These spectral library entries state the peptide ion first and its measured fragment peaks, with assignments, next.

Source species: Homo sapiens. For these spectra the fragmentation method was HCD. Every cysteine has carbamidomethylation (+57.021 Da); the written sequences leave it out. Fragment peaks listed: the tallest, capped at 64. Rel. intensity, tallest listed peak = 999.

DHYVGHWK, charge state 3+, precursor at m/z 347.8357
110.07 <846> "Imm-H";
120.08 <108>;
129.10 <339> "y1-H2O";
130.07 <149>;
130.09 <142> "y1-NH3";
136.08 <647> "Imm-Y";
136.09 <67>;
147.11 <138> "y1";
159.09 <393> "Imm-W";
166.06 <62>;
167.09 <80> "internal GH-CO";
170.06 <95>;
175.12 <133>;
180.08 <65>;
195.09 <270> "internal GH";
197.13 <59>;
208.07 <73>;
214.11 <70>;
222.66 <268>;
225.10 <278> "a2";
235.08 <195> "b2-H2O";
235.11 <74>;
235.14 <340>;
235.63 <236> "y3++";
236.07 <245>;
244.12 <255>;
253.09 <999> "b2";
264.14 <74> "y4++";
272.17 <69>;
273.13 <63> "internal HY-CO";
284.01 <159>;
288.17 <162>;
294.16 <81> "internal VGH";
296.15 <101> "internal HW-CO";
298.15 <76>;
301.13 <74> "internal HY";
309.49 <509> "y7+++";
313.02 <107>;
313.68 <72> "y5++";
315.18 <62> "y2-H2O";
316.17 <145> "y2-NH3";
324.15 <169> "internal HW";
333.19 <454> "y2";
336.16 <167>;
341.16 <84>;
341.83 <220> "prec-H2O+++";
342.16 <236> "prec-NH3+++";
381.17 <166> "internal GHW";
395.21 <119> "y6++";
398.15 <106> "b3-H2O";
399.69 <65>;
416.16 <434> "b3";
433.20 <63>;
446.26 <64>;
457.21 <142>;
470.25 <143> "y3";
485.26 <215>;
492.24 <67>;
515.23 <61> "b4";
527.27 <461> "y4";
554.24 <62> "b5-H2O";
572.25 <122> "b5";
626.34 <183> "y5";
661.31 <69>
Certainty: high, 99%

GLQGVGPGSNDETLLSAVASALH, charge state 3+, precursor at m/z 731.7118
101.07 <224> "Imm-Q";
102.06 <260> "Imm-E";
104.05 <69>;
110.07 <346> "Imm-H";
120.08 <574>;
128.11 <79>;
129.10 <146>;
136.08 <192>;
143.12 <194> "a2";
155.08 <135> "internal GP";
156.08 <999> "y1";
159.08 <144> "internal SA";
169.13 <69>;
171.11 <250> "b2";
173.13 <380> "internal LS-CO";
183.11 <163> "internal LS-H2O";
183.15 <160>;
185.13 <220> "internal AL";
185.16 <127>;
187.07 <164>;
187.11 <75>;
187.14 <147> "internal TL-CO";
197.13 <139> "internal TL-H2O";
199.18 <162> "internal LL-CO";
201.12 <432> "internal LS";
212.10 <73> "internal GPG";
213.09 <70>;
215.14 <188> "internal TL";
219.17 <215>;
227.18 <198> "internal LL";
228.13 <80>;
229.10 <71>;
229.12 <133>;
234.15 <69>;
240.13 <139>;
242.15 <163> "internal LQ";
254.15 <73> "internal VGP";
261.16 <84>;
269.16 <276> "y2";
299.17 <224> "b3";
325.15 <155>;
340.20 <86> "y3";
353.22 <68>;
356.19 <166> "b4";
386.14 <87>;
427.22 <262> "y4";
455.26 <314> "b5";
487.25 <71>;
498.27 <428> "y5";
597.33 <433> "y6";
654.31 <145>;
668.37 <307> "y7";
737.38 <78> "y8-H2O";
740.28 <218>;
755.40 <604> "y8";
848.92 <135>;
868.47 <237>;
868.90 <66>;
903.41 <81>;
904.42 <145>;
989.52 <69>;
996.46 <164>;
1194.54 <195> "b13-H2O";
1212.55 <121> "b13"
Certainty: high, 99%